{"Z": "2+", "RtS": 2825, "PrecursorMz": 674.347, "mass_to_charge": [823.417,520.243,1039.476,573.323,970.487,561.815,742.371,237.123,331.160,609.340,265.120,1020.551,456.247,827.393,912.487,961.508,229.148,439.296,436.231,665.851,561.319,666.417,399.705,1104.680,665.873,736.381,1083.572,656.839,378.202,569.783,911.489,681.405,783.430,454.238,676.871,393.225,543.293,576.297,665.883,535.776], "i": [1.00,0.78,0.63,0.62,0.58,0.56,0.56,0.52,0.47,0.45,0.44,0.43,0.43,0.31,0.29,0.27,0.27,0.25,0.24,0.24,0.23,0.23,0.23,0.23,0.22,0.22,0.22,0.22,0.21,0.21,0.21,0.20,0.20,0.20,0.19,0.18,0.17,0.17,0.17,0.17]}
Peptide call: TYIFSYPLTDK
Est. probability: 99%
Could also be: -
Elemental formula: C65H94N12O19
Calculated mass: 1346.6758 Da
Explained intensity: 28%
Precursor neutral mass: 1346.679 Da
Residues the ladder does not order: T1-Y2, P7-K11
Fragment annotation:
237.123 → a2
265.120 → b2
378.202 → b3
573.323 → y5
736.381 → y6
823.417 → y7
970.487 → y8
1083.572 → y9

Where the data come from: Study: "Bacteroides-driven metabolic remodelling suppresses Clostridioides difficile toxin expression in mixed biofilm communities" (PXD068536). Taxon: Phocaeicola dorei CL02T00C15. Sample conditions: strain: CL02T00C15; medium: SAB+ broth. Proteins were cut into peptides with trypsin. Instrument for these spectra: timsTOF Pro.